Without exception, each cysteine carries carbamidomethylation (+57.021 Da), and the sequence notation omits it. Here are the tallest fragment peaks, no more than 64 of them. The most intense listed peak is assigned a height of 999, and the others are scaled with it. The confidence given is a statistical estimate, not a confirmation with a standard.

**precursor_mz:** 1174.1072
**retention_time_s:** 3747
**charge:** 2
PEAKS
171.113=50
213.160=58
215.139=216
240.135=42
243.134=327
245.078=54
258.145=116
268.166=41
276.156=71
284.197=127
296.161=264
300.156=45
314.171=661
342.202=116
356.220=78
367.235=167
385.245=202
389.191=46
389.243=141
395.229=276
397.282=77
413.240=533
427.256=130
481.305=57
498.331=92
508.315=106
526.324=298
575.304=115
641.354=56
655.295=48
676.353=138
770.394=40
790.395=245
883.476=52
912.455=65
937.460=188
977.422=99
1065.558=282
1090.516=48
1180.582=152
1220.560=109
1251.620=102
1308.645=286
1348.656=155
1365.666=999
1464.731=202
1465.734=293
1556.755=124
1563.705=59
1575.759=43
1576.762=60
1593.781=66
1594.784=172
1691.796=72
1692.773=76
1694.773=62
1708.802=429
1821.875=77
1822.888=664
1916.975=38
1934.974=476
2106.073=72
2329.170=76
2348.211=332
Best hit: EIAVLLDEVGGADKFNTGEIEK, probability 0.99
PTMs: none | Chemical formula: C103H167N25O37 | Precursor error: +1.9 ppm | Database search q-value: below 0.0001 | Measured neutral mass: 2346.200 Da
Assignments:
ion	m/z
y2	276.16
y3	389.24
y5	575.30
y6	676.35
y7	790.40
y8	937.46
y9	1065.56
y10	1180.58
y11	1251.62
y12	1308.65
y13	1365.67
y14	1464.73
y15	1593.78
y16	1708.80
y17	1821.88
y18	1934.97
b2	243.13
b3	314.17
b4	413.24
b5	526.32
b8	883.48
y2-H2O	258.15
y15-H2O	1575.76
y15-NH3	1576.76
y16-NH3	1691.80
y18-H2O	1916.98
b3-H2O	296.16
b4-H2O	395.23
b5-H2O	508.32
a2	215.14
a4	385.25
a5	498.33
int AV	171.11
int VL	213.16
int DE	245.08
int IAV	284.20
int GEI	300.16
int LLD	342.20
int IAVL	397.28
y14 M+1	1465.73

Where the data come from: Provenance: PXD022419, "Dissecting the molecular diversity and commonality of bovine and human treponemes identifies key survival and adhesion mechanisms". Cell pellets lysed in SDS/DTT with heating and sonication, FASP digestion with trypsin, desalted; nanoLC on a 50 cm C18 column with a 90 min gradient; Q Exactive data-dependent top-10 HCD. Conditions of this sample: organism: Treponema phagedenis; material: cell pellet. Digestion enzyme: trypsin. Spectra from Q Exactive.